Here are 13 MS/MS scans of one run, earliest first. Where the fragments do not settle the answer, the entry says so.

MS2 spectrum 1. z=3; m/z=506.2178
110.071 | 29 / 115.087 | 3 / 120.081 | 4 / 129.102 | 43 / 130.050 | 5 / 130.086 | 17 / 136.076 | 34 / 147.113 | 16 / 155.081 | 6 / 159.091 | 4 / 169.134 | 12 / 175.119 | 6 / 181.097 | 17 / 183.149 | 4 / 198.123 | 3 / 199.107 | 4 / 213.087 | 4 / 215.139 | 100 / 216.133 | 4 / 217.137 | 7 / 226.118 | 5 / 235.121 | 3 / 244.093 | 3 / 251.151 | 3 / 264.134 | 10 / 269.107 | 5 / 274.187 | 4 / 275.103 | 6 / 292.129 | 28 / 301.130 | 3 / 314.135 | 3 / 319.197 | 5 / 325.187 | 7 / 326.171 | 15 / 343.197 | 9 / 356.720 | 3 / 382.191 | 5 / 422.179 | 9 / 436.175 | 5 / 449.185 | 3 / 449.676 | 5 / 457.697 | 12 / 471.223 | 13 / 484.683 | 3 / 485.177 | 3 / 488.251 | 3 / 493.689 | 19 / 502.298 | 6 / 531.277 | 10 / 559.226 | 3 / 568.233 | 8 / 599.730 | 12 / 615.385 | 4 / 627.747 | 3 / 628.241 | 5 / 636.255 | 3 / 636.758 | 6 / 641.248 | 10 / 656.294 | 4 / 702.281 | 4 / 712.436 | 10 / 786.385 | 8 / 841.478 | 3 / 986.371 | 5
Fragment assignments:
- y1 +K, 147.113
- y3 +TA, 319.197
- y5 +PD, 531.277
- y10++, 568.233
- y11++ +H, 636.758
- y12++ +M, 702.281
- b3 +LMH, 382.191
- b7++, 436.175
- b8 +D, 986.371
- b8++, 493.689
- b10++ +PD, 599.730
- y1-H2O, 129.102
- y1-NH3, 130.086
- y10-H2O++, 559.226
- b8-H2O++, 484.683
- b8-NH3++, 485.177
- b11-H2O++, 641.248
- a2, 217.137
- int. PDT, 314.135
- Imm-H, 110.071
Putative peptide: LMHPQPEDPDTAK with a calcium ion in place of two protons (+37.947 Da) (unlocalised), 90%

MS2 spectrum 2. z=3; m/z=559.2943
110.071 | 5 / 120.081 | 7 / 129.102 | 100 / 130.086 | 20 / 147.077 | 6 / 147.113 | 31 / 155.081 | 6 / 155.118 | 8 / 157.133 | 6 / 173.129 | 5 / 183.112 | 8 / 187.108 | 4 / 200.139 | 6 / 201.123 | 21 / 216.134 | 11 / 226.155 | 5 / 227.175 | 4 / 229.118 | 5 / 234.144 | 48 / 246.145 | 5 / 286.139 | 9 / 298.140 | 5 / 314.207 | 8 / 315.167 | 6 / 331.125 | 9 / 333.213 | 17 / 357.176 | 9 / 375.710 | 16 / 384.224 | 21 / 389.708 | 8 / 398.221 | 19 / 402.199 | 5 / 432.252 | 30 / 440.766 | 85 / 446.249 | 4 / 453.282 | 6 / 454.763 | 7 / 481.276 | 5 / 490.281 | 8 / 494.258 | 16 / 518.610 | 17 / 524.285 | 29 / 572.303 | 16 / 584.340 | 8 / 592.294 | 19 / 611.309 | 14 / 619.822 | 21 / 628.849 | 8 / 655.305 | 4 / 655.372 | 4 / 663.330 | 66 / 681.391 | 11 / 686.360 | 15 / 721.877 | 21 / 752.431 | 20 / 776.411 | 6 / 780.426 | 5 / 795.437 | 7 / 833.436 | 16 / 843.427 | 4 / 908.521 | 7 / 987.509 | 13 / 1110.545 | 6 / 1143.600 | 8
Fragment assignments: no ion series assigned
Putative peptide: unknown

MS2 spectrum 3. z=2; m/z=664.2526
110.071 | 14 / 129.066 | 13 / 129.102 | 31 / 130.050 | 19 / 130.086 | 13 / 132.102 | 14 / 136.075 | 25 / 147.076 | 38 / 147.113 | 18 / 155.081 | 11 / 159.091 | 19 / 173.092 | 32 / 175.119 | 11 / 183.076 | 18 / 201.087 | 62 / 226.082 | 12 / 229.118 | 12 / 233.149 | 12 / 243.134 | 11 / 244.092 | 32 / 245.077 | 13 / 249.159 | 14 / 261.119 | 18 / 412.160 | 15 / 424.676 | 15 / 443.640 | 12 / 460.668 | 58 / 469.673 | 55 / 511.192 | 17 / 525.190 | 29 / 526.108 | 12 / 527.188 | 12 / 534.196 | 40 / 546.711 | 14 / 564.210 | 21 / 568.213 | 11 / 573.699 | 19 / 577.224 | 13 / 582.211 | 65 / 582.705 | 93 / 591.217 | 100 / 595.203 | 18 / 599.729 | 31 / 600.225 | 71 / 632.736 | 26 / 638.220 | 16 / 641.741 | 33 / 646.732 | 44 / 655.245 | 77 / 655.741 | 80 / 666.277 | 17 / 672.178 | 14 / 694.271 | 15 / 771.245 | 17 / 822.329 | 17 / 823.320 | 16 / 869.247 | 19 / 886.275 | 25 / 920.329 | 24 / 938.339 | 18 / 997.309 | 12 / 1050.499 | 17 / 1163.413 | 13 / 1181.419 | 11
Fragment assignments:
- y1 +Q, 147.076
- y2 +N, 261.119
- y7, 886.275
- b2 +EA, 201.087
- b5 +LQD[Cation:Ca], 595.203
- b6 +V, 694.271
- b7 +E, 823.320
- b8 +D, 938.339
- b10 +EN, 1181.419
- y1-H2O, 129.066
- y1-NH3, 130.050
- y2-NH3, 244.092
- y7-NH3, 869.247
- y8-NH3, 997.309
- b2-H2O, 183.076
- b8-H2O, 920.329
- b10-H2O, 1163.413
- a2, 173.092
- a6, 666.277
- p-H2O++, 655.245
- p-NH3++, 655.741
Putative peptide: EALQDVEDENQ with a calcium ion in place of two protons (+37.947 Da) (unlocalised), 90%

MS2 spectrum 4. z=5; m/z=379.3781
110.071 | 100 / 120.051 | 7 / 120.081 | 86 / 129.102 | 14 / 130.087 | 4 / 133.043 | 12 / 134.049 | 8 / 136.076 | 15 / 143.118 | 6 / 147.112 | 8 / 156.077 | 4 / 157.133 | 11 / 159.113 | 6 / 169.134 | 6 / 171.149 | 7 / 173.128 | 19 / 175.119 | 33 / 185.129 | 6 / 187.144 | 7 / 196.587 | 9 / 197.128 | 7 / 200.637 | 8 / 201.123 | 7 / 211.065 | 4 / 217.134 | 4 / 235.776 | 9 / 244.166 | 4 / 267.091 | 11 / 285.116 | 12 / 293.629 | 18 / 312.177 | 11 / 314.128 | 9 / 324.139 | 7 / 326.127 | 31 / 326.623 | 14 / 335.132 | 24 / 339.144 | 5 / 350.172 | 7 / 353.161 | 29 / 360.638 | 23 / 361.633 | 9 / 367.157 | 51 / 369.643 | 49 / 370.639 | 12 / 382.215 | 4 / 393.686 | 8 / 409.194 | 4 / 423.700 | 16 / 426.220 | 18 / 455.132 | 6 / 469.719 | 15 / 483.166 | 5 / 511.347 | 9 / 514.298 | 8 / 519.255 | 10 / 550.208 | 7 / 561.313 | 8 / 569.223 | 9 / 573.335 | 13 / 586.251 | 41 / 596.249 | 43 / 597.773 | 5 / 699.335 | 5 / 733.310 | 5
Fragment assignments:
- y1 +R, 175.119
- y2 +H, 312.177
- y3 +N, 426.220
- y4 +C[Carbamidomethyl], 586.251
- y4++, 293.629
- y5 +I, 699.335
- y5++, 350.172
- y6++ +S, 393.686
- b4, 483.166
- b5 +L, 596.249
- b6 +H, 733.310
- b6++, 367.157
- b7++ +L, 423.700
- b10++ +FNS, 597.773
- y3-NH3, 409.194
- y4-NH3, 569.223
- y4-NH3++, 285.116
- b2-H2O, 267.091
- b2-H2O++, 134.049
- int. SL-CO, 173.128
- int. SL, 201.123
- Imm-H, 110.071
- Imm-F, 120.081
- Imm-C(cam), 133.043
Putative peptide: M[Oxidation]HE[Dehydrated]SLHLFNSIC[Carbamidomethyl]NHR, 45%; M[Oxidation]HES[Dehydrated]LHLFNSIC[Carbamidomethyl]NHR, 40%

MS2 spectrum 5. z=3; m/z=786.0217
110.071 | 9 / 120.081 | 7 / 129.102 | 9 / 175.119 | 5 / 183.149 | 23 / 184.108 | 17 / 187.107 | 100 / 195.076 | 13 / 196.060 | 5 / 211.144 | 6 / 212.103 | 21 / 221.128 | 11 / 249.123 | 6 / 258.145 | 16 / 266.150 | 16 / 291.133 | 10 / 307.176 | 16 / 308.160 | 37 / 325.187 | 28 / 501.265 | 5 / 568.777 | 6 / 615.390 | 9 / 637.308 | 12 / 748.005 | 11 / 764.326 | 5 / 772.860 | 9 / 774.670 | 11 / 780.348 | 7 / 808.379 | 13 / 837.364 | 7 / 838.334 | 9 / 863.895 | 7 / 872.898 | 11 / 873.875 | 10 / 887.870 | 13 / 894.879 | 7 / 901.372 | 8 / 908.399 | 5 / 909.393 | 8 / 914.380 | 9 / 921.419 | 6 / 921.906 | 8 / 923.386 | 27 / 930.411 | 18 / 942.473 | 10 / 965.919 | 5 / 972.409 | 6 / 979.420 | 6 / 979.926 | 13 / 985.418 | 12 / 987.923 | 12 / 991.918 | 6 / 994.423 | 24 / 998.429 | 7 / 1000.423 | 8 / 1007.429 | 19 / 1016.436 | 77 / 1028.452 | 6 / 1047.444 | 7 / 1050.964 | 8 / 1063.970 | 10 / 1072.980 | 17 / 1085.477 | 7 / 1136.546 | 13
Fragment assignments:
- y2 +PA, 187.107
- y3 +A, 258.145
- y15++, 772.860
- y16++ +A, 808.379
- y17++ +E, 872.898
- y18++ +D, 930.411
- y19++ +D, 987.923
- y20++ +G, 1016.436
- y21++ +L, 1072.980
- y22+++ +P, 748.005
- b2 +NP, 212.103
- b3 +L, 325.187
- b10, 1000.423
- b21++, 1085.477
- y9-H2O, 923.386
- y17-H2O++, 863.895
- y18-NH3++, 921.906
- y19-NH3++, 979.420
- y20-H2O++, 1007.429
- y21-H2O++, 1063.970
- b2-NH3, 195.076
- b3-H2O, 307.176
- b3-NH3, 308.160
- b19-NH3++, 991.918
- a2, 184.108
- p-NH3+++, 780.348
- int. PL-CO, 183.149
- int. PL, 211.144
- y19-NH3++ iso1, 979.926
Putative peptide: NPLGDDEASTTVSKTETSQVAPA + a calcium ion in place of two protons (+37.947 Da) (site open), 40%

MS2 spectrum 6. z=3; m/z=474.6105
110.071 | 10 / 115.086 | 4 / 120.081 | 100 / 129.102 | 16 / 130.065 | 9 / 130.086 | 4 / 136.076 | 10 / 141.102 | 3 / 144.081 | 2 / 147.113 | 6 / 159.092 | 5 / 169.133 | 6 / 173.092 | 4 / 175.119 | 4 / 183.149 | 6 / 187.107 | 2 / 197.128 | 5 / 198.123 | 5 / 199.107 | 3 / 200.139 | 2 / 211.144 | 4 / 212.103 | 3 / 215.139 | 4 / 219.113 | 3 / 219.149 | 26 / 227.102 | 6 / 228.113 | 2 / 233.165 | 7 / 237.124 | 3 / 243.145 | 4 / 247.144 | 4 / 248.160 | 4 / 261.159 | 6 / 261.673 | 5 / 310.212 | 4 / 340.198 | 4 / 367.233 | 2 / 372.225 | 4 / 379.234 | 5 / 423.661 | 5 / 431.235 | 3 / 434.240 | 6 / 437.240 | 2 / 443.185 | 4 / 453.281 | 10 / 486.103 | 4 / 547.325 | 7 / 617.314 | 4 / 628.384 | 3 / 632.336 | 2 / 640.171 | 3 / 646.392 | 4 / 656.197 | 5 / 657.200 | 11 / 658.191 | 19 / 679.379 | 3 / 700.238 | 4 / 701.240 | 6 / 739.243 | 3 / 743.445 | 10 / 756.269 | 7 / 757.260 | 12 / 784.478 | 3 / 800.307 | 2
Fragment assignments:
- y1 +K, 147.113
- y2 +T, 248.160
- y3 +W, 434.240
- y4 +L, 547.325
- y5 +V, 646.392
- y6 +P, 743.445
- y6++, 372.225
- b2 +[Carbamidomethyl]-GK, 243.145
- b3 +P, 340.198
- b4 +L, 453.281
- b6 +PE, 679.379
- y1-H2O, 129.102
- y1-NH3, 130.086
- y5-H2O, 628.384
- Imm-W, 159.092
Putative peptide: [Carbamidomethyl]-GKPLPEPVLWTK, 70%; GK[Carbamidomethyl]PLPEPVLWTK, 5%

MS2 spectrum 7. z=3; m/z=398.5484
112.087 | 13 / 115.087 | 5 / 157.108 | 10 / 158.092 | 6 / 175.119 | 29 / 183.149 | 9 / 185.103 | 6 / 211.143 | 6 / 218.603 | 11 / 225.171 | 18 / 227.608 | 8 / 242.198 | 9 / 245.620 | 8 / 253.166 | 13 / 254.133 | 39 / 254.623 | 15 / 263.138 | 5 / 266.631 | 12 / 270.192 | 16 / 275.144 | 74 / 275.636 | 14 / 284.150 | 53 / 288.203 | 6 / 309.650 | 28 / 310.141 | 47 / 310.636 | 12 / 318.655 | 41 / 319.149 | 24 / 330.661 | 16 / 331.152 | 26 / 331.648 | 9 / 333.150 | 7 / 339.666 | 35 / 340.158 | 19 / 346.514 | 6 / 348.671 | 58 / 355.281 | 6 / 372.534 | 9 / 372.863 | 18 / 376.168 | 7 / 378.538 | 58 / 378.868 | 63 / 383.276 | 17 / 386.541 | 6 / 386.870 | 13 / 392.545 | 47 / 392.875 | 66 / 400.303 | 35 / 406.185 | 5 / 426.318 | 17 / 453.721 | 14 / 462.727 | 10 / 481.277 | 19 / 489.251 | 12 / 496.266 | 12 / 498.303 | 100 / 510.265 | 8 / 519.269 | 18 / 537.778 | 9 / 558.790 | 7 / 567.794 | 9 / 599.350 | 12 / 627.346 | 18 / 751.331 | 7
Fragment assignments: no ion series assigned
Putative peptide: no confident match

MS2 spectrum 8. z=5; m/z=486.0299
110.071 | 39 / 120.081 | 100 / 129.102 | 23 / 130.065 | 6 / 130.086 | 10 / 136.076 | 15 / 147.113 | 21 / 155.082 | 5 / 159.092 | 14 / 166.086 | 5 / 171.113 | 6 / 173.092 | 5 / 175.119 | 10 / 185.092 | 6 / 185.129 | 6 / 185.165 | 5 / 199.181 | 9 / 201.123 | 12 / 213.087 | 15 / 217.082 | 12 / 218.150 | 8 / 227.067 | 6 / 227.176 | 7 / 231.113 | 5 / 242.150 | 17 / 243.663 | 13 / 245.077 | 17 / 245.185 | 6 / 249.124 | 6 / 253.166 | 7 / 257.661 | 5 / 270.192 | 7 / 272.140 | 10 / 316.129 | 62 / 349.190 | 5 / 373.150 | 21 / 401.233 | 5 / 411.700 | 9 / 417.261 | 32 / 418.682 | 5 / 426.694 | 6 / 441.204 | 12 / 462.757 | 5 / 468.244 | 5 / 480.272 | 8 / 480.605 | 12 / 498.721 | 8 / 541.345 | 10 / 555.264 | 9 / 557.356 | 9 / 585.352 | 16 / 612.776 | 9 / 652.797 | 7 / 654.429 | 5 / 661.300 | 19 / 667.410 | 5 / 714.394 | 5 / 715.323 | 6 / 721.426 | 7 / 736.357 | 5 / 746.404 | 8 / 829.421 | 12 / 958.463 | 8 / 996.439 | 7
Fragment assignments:
- y1 +K, 147.113
- y2 +A, 218.150
- y3 +M, 349.190
- y6 +NN[Deamidated]H, 715.323
- y7++ +H, 426.694
- y9 +SG, 996.439
- y9++, 498.721
- y10++ +L, 555.264
- y11++ +D, 612.776
- y12++ +P, 661.300
- y12+++, 441.204
- b2 +LR, 270.192
- b3 +F, 417.261
- b4++ +P, 257.661
- b5 +A, 585.352
- b6 +E, 714.394
- b7 +D, 829.421
- b8 +E, 958.463
- y1-H2O, 129.102
- y1-NH3, 130.086
- y2-NH3, 201.123
- b2-NH3, 253.166
- a5, 557.356
- int. PD-CO, 185.092
- int. PD, 213.087
- int. ED-CO, 217.082
- int. ED-H2O, 227.067
- int. ED, 245.077
- Imm-H, 110.071
- Imm-F, 120.081
Putative peptide: LRFPAEDEFPDLSGHNN[Deamidated]HMAK, 50%; LRFPAEDEFPDLSGHN[Deamidated]NHMAK, 50%

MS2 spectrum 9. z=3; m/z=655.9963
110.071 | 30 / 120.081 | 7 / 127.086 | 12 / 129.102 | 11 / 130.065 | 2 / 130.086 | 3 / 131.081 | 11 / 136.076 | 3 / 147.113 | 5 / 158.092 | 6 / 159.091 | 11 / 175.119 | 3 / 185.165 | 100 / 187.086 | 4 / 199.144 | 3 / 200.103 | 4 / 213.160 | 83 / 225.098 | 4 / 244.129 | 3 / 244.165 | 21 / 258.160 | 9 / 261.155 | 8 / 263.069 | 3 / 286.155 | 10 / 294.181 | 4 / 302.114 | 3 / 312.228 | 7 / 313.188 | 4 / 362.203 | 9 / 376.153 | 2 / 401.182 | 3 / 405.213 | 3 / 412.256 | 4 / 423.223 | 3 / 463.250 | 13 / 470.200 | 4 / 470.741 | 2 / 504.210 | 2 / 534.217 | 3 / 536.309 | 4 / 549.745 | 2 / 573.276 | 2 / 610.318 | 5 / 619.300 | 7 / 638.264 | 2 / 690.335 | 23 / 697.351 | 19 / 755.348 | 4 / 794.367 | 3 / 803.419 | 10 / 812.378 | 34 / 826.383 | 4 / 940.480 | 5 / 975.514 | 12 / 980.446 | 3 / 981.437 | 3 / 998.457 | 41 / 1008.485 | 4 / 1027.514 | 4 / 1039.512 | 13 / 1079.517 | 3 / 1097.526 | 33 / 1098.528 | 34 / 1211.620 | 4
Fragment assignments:
- y1 +R, 175.119
- y3++ +C[Carbamidomethyl]N, 225.098
- y5 +GL, 619.300
- y6 +A, 690.335
- y7 +I, 803.419
- y8 +H, 940.480
- y8++, 470.741
- y9 +S, 1027.514
- y11 +AL, 1211.620
- b4, 470.200
- b6 +WV, 755.348
- b7 +A, 826.383
- y1-NH3, 158.092
- b5-H2O, 638.264
- b9-H2O, 1008.485
- b10-H2O++, 573.276
- Imm-H, 110.071
- Imm-W, 159.091
Putative peptide: [Carbamidomethyl]-SSHTWVALSHIAGLC[Carbamidomethyl]NR, 40%; SSH[Carbamidomethyl]TWVALSHIAGLC[Carbamidomethyl]NR, 30%

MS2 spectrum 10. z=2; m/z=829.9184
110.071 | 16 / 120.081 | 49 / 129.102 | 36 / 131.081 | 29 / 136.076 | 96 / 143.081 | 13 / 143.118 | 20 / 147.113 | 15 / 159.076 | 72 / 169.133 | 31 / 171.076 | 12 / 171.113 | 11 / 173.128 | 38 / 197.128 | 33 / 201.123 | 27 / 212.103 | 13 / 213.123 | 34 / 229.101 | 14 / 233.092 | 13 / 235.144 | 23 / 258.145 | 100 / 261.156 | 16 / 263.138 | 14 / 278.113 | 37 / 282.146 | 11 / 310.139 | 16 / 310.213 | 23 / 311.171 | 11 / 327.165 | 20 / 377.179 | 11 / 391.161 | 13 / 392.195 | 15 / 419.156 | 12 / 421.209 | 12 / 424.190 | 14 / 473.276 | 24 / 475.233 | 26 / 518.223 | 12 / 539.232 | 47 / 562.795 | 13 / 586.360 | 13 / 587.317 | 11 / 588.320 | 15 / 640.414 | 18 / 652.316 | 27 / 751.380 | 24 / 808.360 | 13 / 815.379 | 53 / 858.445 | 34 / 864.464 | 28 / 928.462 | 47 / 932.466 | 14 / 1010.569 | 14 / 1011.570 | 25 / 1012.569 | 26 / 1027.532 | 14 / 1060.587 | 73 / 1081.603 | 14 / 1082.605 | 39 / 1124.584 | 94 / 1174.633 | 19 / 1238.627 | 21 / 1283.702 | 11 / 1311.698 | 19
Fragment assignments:
- y1 +K, 147.113
- y2 +N, 261.156
- y3 +M, 392.195
- y4 +M[Oxidation], 539.232
- y5 +I, 652.316
- y6 +Y, 815.379
- y7 +I, 928.462
- y8 +V, 1027.532
- y9 +P, 1124.584
- y9++, 562.795
- y10 +N, 1238.627
- b2 +SA, 159.076
- b3 +V, 258.145
- b4 +Y, 421.209
- y1-H2O, 129.102
- y4-CH4SO, 475.233
- y5-CH4SO, 588.320
- y6-CH4SO, 751.380
- y7-CH4SO, 864.464
- y9-CH4SO, 1060.587
- y10-CH4SO, 1174.633
- b5-NH3, 518.223
- a2, 131.081
- int. PVI, 310.213
- int. NPV, 311.171
- int. VYN, 377.179
- int. YIM[Oxidation], 424.190
- int. PVIY, 473.276
- int. PVIYI, 586.360
- Imm-Y, 136.076
Putative peptide: SAVYNPVIYIM[Oxidation]MNK, 90%; SAVYNPVIYIMM[Oxidation]NK, 5%
Monoisotopic mass: 1657.8208 Da; Mass error: +0.9 ppm; Cleavage: one end was not made by the enzyme; Order not shown by the fragments: S1-A2

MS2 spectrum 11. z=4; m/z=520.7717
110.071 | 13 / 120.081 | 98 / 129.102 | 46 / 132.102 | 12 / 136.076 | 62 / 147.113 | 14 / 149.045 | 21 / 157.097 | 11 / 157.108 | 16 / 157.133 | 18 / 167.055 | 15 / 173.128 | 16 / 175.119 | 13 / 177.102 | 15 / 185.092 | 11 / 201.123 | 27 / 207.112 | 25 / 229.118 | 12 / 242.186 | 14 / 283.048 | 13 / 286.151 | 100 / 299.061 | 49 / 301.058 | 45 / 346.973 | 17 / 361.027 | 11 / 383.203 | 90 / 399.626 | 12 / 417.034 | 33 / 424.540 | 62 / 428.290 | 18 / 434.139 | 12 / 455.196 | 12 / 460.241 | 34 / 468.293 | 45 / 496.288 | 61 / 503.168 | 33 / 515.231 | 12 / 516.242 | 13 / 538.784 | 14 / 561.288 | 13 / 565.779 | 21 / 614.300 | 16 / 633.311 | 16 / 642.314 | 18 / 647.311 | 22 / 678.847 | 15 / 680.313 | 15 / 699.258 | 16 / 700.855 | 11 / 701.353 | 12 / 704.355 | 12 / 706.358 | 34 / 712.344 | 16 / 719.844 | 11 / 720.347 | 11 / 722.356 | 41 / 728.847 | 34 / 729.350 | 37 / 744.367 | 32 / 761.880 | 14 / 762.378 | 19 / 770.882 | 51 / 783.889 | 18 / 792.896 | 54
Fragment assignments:
- y1 +K, 147.113
- y4 +PSE, 460.241
- y5 +T, 561.288
- y12++, 700.855
- y13++ +S, 744.367
- y14++ +P, 792.896
- b2 +RE, 286.151
- b3 +P, 383.203
- b4 +L, 496.288
- b9++, 516.242
- b10++ +V, 565.779
- b11++ +Y, 647.311
- y1-H2O, 129.102
- y14-H2O++, 783.889
- a4, 468.293
- Imm-Y, 136.076
- y12++ iso1, 701.353
Putative peptide: REPLPSLEAVYLITPSEK, carrying a calcium ion in place of two protons (+37.947 Da) at an undetermined site, 90%

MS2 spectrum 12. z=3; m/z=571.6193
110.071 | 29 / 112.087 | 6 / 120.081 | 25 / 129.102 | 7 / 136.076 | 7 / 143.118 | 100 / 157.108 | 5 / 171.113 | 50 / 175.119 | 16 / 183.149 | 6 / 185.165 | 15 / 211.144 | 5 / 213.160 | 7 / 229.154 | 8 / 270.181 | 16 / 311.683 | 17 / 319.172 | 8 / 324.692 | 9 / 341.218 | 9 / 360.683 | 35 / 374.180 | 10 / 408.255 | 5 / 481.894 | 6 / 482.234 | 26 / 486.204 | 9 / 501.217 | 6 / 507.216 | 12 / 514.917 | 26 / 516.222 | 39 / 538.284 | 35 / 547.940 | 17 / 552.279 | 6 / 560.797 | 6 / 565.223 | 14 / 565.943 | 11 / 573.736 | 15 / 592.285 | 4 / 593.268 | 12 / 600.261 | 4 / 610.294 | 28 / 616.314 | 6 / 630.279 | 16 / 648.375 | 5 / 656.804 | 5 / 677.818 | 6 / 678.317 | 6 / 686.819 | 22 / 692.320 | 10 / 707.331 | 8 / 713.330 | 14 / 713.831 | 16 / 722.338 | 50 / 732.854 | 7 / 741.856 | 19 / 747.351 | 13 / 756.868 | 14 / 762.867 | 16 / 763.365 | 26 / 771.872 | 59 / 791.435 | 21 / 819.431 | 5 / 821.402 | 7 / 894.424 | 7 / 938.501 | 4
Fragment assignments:
- y1 +R, 175.119
- y3 +SG, 319.172
- y4 +Y, 482.234
- y5 +Q, 610.294
- y6 +H, 747.351
- y6++, 374.180
- y7 +F, 894.424
- y9++ +D[Cation:Ca]V, 573.736
- y10++ +I, 630.279
- y11++ +L, 686.819
- y12++ +A, 722.338
- y12+++, 481.894
- y13++ +V, 771.872
- y13+++, 514.917
- y14++ +V, 821.402
- y14+++, 547.940
- b2 +AV, 171.113
- b3 +V, 270.181
- b4 +A, 341.218
- b8, 819.431
- b10++ +FH, 552.279
- b11++ +Q, 616.314
- y1-H2O, 157.108
- y5-H2O, 592.285
- y5-NH3, 593.268
- y9-NH3++, 565.223
- y11-H2O++, 677.818
- y12-H2O++, 713.330
- y12-NH3++, 713.831
- y13-H2O++, 762.867
- y13-NH3++, 763.365
- a2, 143.118
- a8, 791.435
- p-NH3+++, 565.943
- int. HQYS, 516.222
- Imm-H, 110.071
- Imm-R-NH3, 112.087
- Imm-F, 120.081
- Imm-Y, 136.076
- y11-H2O++ iso1, 678.317
Putative peptide: AVVALIDVFHQYSGR plus a calcium ion in place of two protons (+37.947 Da), site not determined, 90%

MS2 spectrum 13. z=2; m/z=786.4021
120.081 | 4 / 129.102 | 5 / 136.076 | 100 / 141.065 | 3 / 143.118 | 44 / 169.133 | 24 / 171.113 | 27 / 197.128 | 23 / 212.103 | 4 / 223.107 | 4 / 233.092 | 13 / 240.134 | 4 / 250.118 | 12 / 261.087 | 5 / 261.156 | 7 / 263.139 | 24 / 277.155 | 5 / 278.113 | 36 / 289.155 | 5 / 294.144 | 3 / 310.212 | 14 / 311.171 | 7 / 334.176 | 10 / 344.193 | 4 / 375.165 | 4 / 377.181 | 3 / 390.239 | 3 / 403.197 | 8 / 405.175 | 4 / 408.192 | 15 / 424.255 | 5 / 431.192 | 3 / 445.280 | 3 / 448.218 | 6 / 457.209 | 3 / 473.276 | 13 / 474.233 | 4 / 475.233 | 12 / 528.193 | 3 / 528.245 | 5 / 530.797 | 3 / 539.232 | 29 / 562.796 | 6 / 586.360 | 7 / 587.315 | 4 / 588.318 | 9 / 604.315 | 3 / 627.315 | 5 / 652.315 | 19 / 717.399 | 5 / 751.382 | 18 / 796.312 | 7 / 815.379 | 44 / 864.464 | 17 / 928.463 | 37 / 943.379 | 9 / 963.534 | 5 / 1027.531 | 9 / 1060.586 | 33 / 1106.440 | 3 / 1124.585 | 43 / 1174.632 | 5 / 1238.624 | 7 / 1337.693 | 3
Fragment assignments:
- y2 +NK, 261.156
- y3 +M[Oxidation], 408.192
- y4 +M, 539.232
- y5 +I, 652.315
- y6 +Y, 815.379
- y7 +I, 928.463
- y8 +V, 1027.531
- y9 +P, 1124.585
- y9++, 562.796
- y10 +N, 1238.624
- b2 +AV, 171.113
- b3 +Y, 334.176
- b4 +N, 448.218
- y1-H2O, 129.102
- y3-CH4SO, 344.193
- y4-CH4SO, 475.233
- y5-CH4SO, 588.318
- y6-CH4SO, 751.382
- y7-CH4SO, 864.464
- y8-CH4SO, 963.534
- y9-CH4SO, 1060.586
- y9-CH4SO++, 530.797
- y10-CH4SO, 1174.632
- y11-CH4SO, 1337.693
- b4-NH3, 431.192
- b5-NH3, 528.245
- b6-NH3, 627.315
- a2, 143.118
- int. PV-CO, 169.133
- int. PV, 197.128
- int. NP, 212.103
- int. YN-CO, 250.118
- int. VY, 263.139
- int. IY, 277.155
- int. YN, 278.113
- int. PVI, 310.212
- int. NPV, 311.171
- int. YNP, 375.165
- int. VYN, 377.181
- int. IYI, 390.239
- int. NPVI, 424.255
- int. PVIY, 473.276
- int. VYNP, 474.233
- int. PVIYI, 586.360
- int. PVIYIM, 717.399
- Imm-Y, 136.076
Putative peptide: AVYNPVIYIMM[Oxidation]NK, 95%
Monoisotopic mass: 1570.7888 Da; Mass error: +0.6 ppm; Cleavage: one end was not made by the enzyme; Order not shown by the fragments: A1-V2, N12-K13

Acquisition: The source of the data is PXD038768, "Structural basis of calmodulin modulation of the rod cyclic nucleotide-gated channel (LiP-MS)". The sample material stems from Bos taurus. The sample: material: rod outer segment membranes. Enzyme used for proteolysis: trypsin. Tandem mass spectra were obtained on Orbitrap Exploris 480 by means of HCD fragmentation.